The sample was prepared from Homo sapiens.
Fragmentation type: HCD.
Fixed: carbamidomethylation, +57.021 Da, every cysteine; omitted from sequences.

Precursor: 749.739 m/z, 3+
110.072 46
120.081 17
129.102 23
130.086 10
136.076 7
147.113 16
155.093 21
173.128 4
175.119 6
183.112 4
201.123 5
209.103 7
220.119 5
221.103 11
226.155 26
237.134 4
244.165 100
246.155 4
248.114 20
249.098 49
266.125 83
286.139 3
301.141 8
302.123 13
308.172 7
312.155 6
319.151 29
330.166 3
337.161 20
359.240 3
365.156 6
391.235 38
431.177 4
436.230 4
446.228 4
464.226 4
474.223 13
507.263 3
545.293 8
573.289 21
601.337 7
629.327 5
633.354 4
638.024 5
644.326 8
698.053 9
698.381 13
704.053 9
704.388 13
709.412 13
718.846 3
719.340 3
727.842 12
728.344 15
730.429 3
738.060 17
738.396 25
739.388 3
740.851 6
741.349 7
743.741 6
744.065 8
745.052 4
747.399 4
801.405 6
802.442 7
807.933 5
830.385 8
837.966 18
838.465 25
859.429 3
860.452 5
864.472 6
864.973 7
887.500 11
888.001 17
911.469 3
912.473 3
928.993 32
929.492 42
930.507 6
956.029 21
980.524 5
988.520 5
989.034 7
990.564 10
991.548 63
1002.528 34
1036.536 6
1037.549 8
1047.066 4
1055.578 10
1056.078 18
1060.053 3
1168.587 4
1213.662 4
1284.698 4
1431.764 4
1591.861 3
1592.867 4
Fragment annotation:
147.113: y1 +K
244.165: y2 +P
391.235: y3 +F
633.354: y5 +LE
990.564: y8 +PLF
709.412: y12^2+
802.442: y14^2+ +GE
837.966: y15^2+ +A
887.500: y16^2+ +V
956.029: y17^2+ +H
991.548: y18^2+ +A
1055.578: y19^2+ +Q
704.053: y19^3+
266.125: b2 +HQ
337.161: b3 +A
474.223: b4 +H
573.289: b5 +V
644.326: b6 +A
830.385: b8 +GE
629.327: b12^2+
807.933: b15^2+ +PLF
864.472: b16^2+ +L
928.993: b17^2+ +E
1002.528: b18^2+ +F
129.102: y1-H2O
130.086: y1-NH3
226.155: y2-H2O
1047.066: y19-NH3^2+
248.114: b2-H2O
249.098: b2-NH3
319.151: b3-H2O
446.228: a4
545.293: a5
743.741: p-H2O^3+
744.065: p-NH3^3+
173.128: int TV-CO
183.112: int TV-H2O
201.123: int TV
209.103: int AH
237.134: int HV
308.172: int AHV
312.155: int ETV-H2O
330.166: int ETV
436.230: int QAHV
110.072: immonium H
120.081: immonium F
704.388: y19^3+ M+1
838.465: y15^2+ M+1
864.973: b16^2+ M+1
888.001: y16^2+ M+1
929.492: b17^2+ M+1
1056.078: y19^2+ M+1
Leading candidate: HQAHVAGETVARPLFLEFPK
Match confidence: very strong
Explained intensity: 75%
Cleavages seen: 13 of 19
Protein's organism: Homo sapiens
Precursor neutral mass: 2246.195 Da
Order not shown by the fragments: G7-E8, T9-R12, P13-F15